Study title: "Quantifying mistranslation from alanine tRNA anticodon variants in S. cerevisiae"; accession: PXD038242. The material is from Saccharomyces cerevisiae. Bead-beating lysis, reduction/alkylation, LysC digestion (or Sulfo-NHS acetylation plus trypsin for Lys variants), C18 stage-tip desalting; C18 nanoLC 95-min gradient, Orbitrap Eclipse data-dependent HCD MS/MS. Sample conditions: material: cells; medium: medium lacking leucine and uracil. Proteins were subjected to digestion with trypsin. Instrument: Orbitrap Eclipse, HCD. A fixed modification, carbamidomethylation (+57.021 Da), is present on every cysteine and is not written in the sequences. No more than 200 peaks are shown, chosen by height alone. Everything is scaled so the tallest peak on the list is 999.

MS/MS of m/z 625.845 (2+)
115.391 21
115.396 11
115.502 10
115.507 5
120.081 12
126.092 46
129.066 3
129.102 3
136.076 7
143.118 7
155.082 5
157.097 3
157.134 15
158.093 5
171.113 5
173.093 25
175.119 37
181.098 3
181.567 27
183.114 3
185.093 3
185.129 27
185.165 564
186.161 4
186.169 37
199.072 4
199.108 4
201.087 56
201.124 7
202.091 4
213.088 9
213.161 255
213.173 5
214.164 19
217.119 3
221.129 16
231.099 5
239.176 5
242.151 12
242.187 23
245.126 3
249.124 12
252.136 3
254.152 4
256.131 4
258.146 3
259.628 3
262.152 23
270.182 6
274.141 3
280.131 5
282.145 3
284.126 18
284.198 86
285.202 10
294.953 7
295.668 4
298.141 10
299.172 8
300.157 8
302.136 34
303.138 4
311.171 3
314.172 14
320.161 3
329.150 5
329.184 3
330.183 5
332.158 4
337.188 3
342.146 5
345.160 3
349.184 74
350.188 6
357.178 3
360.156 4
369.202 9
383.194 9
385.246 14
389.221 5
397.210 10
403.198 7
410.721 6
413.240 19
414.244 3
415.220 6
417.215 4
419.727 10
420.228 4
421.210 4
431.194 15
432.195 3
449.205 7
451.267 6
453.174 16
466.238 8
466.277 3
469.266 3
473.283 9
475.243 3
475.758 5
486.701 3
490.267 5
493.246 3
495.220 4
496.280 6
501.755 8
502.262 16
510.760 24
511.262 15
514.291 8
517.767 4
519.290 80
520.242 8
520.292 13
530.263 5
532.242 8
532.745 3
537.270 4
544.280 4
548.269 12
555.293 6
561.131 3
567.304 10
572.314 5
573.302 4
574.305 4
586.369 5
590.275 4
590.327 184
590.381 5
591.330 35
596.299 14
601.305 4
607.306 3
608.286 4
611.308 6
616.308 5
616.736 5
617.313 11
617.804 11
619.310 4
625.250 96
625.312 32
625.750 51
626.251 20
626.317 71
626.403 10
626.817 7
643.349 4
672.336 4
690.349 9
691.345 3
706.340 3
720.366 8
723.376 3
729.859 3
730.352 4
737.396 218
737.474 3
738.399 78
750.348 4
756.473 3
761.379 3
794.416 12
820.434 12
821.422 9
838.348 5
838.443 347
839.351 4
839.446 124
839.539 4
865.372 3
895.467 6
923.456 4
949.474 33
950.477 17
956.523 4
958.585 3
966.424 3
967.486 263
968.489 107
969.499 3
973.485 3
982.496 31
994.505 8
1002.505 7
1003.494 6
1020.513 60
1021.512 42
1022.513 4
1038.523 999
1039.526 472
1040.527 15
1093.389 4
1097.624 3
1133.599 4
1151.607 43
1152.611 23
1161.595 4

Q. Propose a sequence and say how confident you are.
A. VIAETFAK[+42.0106]SSR
Match confidence: almost certain

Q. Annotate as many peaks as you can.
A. 120.081 [Imm-F], 126.092 [Imm-K(ac)-NH3], 143.118 [Imm-K(ac)], 157.134 [int(IA-CO)], 158.093 [y_1-NH3], 173.093 [int(AE-CO)], 175.119 [y_1], 185.129 [int(IA)], 185.165 [a_2], 186.169 [a_2 isotope], 201.087 [int(AE)], 202.091 [int(AE) isotope], 213.088 [int(ET-H2O)], 213.161 [b_2], 214.164 [b_2 isotope], 221.129 [int(TF-CO)], 231.099 [int(ET)], 242.151 [int(AK[+42.0106])], 245.126 [y_2-NH3], 249.124 [int(TF)], 258.146 [int(K[+42.0106]S)], 262.152 [y_2], 284.126 [int(AET-H2O)], 284.198 [b_3], 285.202 [b_3 isotope], 295.668 [y_5 2+], 302.136 [int(AET)], 303.138 [int(AET) isotope], 311.171 [int(AK[+42.0106]S-H2O)], 314.172 [int(IAE)], 320.161 [int(TFA)], 329.184 [int(AK[+42.0106]S)], 332.158 [y_3-NH3], 349.184 [y_3], 350.188 [y_3 isotope], 369.202 [y_6 2+], 385.246 [a_4], 389.221 [int(FAK[+42.0106])], 410.721 [y_7-H2O 2+], 413.240 [b_4], 414.244 [b_4 isotope], 415.220 [int(IAET)], 419.727 [y_7 2+], 420.228 [y_7 2+ isotope], 449.205 [int(AETF)], 475.243 [y_8-H2O 2+], 490.267 [int(TFAK[+42.0106])], 496.280 [b_5-H2O], 502.262 [y_4-NH3], 510.760 [y_9-H2O 2+], 511.262 [y_9-H2O 2+ isotope], 514.291 [b_5], 519.290 [y_4], 520.292 [y_4 isotope], 567.304 [y_10-H2O 2+], 572.314 [y_5-H2O], 573.302 [y_5-NH3], 590.327 [y_5], 591.330 [y_5 isotope], 643.349 [b_6-H2O], 720.366 [y_6-NH3], 737.396 [y_6], 738.399 [y_6 isotope], 820.434 [y_7-H2O], 821.422 [y_7-NH3], 838.443 [y_7], 839.446 [y_7 isotope], 949.474 [y_8-H2O], 950.477 [y_8-H2O isotope], 967.486 [y_8], 968.489 [y_8 isotope], 969.499 [y_8 2nd isotope], 1020.513 [y_9-H2O], 1021.512 [y_9-H2O isotope], 1022.513 [y_9-H2O 2nd isotope], 1038.523 [y_9], 1039.526 [y_9 isotope], 1040.527 [y_9 2nd isotope], 1133.599 [y_10-H2O], 1151.607 [y_10], 1152.611 [y_10 isotope]

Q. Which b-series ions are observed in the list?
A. b2, b3, b4 and b5.